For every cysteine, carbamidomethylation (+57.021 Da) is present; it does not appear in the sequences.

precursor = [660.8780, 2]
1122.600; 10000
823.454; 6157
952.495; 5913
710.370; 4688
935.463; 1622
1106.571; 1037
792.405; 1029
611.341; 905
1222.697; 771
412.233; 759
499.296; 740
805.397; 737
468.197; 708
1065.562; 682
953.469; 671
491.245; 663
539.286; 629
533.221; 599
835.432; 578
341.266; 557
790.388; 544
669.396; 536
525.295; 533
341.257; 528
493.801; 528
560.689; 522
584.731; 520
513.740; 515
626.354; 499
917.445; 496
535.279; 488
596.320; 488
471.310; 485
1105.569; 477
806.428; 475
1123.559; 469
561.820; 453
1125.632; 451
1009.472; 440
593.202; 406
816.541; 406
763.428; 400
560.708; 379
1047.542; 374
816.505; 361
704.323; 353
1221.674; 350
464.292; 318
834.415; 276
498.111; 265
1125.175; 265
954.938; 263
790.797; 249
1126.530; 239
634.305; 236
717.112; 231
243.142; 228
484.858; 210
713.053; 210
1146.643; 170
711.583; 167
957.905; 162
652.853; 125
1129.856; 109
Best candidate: VVGLEINANHVR (99%)
PTMs: none
Molecular formula: C57H97N19O17
Monoisotopic mass: 1319.7310 Da
Precursor mass error: +7.9 ppm
Share of listed intensity explained: 60%
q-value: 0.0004
Precursor neutral mass: 1319.741 Da
Annotated peaks:
412.233 y7++
525.295 y4
596.320 y5
611.341 y11++
710.370 y6
806.428 y7-NH3
823.454 y7
935.463 y8-NH3
952.495 y8
1047.542 b10
1065.562 y9
1105.569 y10-NH3
1122.600 y10
1146.643 b11
1221.674 y11

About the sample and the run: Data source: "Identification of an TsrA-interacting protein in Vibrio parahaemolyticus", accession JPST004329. Conditions of this sample: organism: Vibrio parahaemolyticus; strain: RIMD2210633. The peptides result from digestion with trypsin.